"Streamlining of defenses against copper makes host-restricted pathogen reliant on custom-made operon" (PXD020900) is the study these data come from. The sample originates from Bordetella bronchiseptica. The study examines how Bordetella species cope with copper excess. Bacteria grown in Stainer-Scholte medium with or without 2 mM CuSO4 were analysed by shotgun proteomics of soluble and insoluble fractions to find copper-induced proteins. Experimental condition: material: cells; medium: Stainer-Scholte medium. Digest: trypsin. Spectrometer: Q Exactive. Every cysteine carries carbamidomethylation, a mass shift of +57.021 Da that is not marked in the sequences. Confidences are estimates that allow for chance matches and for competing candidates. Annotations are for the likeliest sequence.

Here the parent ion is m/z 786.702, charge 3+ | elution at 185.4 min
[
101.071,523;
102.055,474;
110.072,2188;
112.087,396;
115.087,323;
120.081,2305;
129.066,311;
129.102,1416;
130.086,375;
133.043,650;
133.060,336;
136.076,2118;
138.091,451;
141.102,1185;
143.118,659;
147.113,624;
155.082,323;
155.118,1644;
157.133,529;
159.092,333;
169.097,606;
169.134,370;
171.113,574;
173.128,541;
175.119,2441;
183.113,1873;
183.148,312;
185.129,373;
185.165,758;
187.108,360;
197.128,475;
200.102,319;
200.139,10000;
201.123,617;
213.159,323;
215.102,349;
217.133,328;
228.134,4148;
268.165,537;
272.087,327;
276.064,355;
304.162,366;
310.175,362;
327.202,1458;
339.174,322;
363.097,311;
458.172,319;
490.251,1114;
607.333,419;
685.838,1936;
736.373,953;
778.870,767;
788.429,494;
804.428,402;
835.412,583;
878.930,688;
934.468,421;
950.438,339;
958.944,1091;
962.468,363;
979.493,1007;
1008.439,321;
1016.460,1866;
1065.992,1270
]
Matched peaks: y1 = 175.12 | y2 = 304.16 | y4 = 607.33 | y5 = 736.37 | y7 = 979.49 | y7^2+ = 490.25 | y10^2+ = 685.84 | y12^2+ = 778.87 | y13^2+ = 835.41 | y14^2+ = 878.93 | y15^2+ = 958.94 | y16^2+ = 1016.46 | y17^2+ = 1065.99 | b2 = 228.13 | b3 = 327.20 | y7-17 = 962.47 | y15-17^2+ = 950.44 | b3-17 = 310.18 | a2 = 200.14 | internal IA-28 = 157.13 | internal SI-28 = 173.13 | internal SI-18 = 183.11 | internal IA = 185.13 | internal LV-28 = 185.17 | internal VD-28 = 187.11 | internal SI = 201.12 | internal LV = 213.16 | internal VD = 215.10 | internal DC = 276.06 | internal DCS = 363.10 | imm E = 102.06 | imm R-17 = 112.09 | imm F = 120.08 | imm C(cam) = 133.04 | imm Y = 136.08
Matches:
#1 NLVDCSIADYLDKDEFRER (0.99)
Calculated monoisotopic mass: 2357.0958 Da | Bond coverage: 12 of 18 | Protein match: ADP-L-glycero-D-manno-heptose-6-epimerase (hldD, Q7WGU9) | Residues: 41-59 | Species: Bordetella bronchiseptica | Neutral mass: 2357.084 Da | Residues the ladder does not order: N1-L2, A8-D9, Y10-D12, K13-D14, F16-R17